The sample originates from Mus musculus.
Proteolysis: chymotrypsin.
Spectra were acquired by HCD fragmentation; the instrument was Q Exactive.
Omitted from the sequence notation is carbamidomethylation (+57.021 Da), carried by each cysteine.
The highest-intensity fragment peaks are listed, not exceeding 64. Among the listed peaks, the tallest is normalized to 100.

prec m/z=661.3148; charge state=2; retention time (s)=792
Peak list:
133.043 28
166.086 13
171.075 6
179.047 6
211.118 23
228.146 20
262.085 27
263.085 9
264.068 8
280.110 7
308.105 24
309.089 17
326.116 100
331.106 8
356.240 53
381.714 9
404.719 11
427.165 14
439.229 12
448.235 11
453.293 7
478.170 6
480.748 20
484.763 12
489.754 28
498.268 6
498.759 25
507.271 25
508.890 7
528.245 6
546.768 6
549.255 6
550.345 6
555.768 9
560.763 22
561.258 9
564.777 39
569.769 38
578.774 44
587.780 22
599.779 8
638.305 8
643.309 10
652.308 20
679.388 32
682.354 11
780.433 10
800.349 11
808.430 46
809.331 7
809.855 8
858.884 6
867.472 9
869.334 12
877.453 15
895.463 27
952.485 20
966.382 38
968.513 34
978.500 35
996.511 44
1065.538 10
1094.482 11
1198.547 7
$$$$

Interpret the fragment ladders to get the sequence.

The uncharged mass of the precursor at m/z 661.3148 (2+) is 1320.615 Da.

y series from the C-terminal end, starting value H2O + H+ (19.018):
y1 166.086: +147.068 = F
y2 326.116: +160.030 = C(+57.02)
y3 427.165: +101.049 = T
y ion 869.334: +442.169 = a gap, not read here
y ion 966.382: +97.048 = P
y ion 1094.482: +128.100 = K
From the end of the y ladder to the whole peptide (MH+): 227.14 = perhaps A + R, or L/I + N, or Q + V (order unknown)

The b series is read from the N-terminus and starts from a proton (1.007):
b2 228.146: +227.139 = perhaps A + R, or L/I + N, or Q + V (order unknown)
b3 356.240: +128.094 = K
b4 453.293: +97.053 = P
b5 550.345: +97.052 = P
b6 679.388: +129.043 = E
b7 808.430: +129.042 = E
b8 895.463: +87.033 = S
b9 996.511: +101.048 = T
Gap from the last b ion to MH+ - H2O: 307.10 = perhaps C(+57.02) + F (order unknown)

Together the steps give {227.139}KPPEESTCF, with each open stretch written as its mass.

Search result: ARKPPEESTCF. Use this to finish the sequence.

227.139: AR, 227.138 by calculation
Total: 1320.613 Da calculated, 1320.615 Da from the precursor.

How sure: 99%
Matched peaks: 133.043: imm. C(cam) | 166.086: y1 | 211.118: b2-NH3 | 228.146: b2 | 262.085: int. TC | 308.105: y2-H2O | 326.116: y2 | 356.240: b3 | 404.719: b7²⁺ | 427.165: y3 | 439.229: b8-H2O²⁺ | 448.235: b8²⁺ | 453.293: b4 | 489.754: b9-H2O²⁺ | 498.759: b9²⁺ | 550.345: b5 | 569.769: b10-H2O²⁺ | 578.774: b10²⁺ | 652.308: prec-H2O²⁺ | 679.388: b6 | 780.433: a7 | 808.430: b7 | 867.472: a8 | 869.334: y7 | 877.453: b8-H2O | 895.463: b8 | 966.382: y8 | 968.513: a9 | 978.500: b9-H2O | 996.511: b9 | 1094.482: y9